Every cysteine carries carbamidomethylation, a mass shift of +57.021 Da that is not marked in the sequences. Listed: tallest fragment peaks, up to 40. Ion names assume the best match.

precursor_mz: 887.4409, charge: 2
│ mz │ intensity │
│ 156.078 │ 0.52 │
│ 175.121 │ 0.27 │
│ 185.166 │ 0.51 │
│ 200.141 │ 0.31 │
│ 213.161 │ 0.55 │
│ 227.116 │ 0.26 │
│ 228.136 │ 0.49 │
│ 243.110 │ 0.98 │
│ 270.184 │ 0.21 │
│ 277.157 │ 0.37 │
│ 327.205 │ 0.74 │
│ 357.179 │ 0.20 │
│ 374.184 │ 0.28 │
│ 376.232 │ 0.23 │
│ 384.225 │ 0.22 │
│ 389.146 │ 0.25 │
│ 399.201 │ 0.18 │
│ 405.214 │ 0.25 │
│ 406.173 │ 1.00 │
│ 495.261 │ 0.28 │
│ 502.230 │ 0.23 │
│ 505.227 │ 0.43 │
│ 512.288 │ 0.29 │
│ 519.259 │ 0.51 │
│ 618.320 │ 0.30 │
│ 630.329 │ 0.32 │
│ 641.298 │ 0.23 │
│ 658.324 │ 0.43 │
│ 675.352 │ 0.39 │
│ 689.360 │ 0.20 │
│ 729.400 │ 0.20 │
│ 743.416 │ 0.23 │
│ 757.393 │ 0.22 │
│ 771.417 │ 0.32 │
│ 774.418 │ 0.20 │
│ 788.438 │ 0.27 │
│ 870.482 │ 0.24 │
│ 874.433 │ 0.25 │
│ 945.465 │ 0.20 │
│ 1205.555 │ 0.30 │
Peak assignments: 156.078 = y1 | 227.116 = y2 | 374.184 = y3 | 505.227 = y4 | 874.433 = y8 | 945.465 = y9 | 1205.555 = y11 | 213.161 = b2 | 327.205 = b3 | 185.166 = a2 | 357.179 = internal NLE
First choice: VLNLEMEAGQAIMFAH
Estimated probability: 0.99
Close rivals: n/a
Modified residues: none; Share of listed intensity explained: 31%; Protein: Heparanase (A0A8R1WL61); Measured neutral mass: 1772.867 Da; Order not fixed by the main ion series: V1-L2, L4-E5, M6-E7, G9-I12

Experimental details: The sample material stems from Bombyx mori. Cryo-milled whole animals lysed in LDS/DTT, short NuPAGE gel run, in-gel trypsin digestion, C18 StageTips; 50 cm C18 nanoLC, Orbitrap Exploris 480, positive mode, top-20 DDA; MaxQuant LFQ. The peptides come from proteins digested with trypsin. Instrument and fragmentation method: Orbitrap Exploris 480, HCD.